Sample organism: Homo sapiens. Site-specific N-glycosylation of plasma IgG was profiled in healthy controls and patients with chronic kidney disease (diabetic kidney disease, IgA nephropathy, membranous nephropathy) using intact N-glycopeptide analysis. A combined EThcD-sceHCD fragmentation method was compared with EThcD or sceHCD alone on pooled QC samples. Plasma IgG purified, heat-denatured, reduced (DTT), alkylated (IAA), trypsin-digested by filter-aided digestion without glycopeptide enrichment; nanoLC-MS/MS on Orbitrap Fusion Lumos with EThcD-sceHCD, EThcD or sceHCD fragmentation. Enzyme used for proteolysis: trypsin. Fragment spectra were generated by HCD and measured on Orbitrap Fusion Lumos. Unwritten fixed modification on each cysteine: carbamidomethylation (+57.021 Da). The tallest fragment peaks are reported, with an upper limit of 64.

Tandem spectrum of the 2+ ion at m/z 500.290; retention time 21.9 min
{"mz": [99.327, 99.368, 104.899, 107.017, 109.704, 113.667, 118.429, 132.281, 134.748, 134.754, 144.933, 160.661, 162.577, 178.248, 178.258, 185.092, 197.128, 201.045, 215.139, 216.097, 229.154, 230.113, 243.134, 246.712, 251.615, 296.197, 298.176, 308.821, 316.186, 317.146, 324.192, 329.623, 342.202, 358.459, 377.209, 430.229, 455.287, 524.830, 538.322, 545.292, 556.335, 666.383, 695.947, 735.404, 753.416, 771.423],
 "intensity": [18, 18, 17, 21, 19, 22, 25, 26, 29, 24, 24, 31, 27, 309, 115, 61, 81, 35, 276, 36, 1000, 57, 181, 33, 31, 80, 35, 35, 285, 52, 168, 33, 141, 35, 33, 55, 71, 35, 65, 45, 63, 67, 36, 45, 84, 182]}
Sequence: unassigned
Neutral mass: 998.565 Da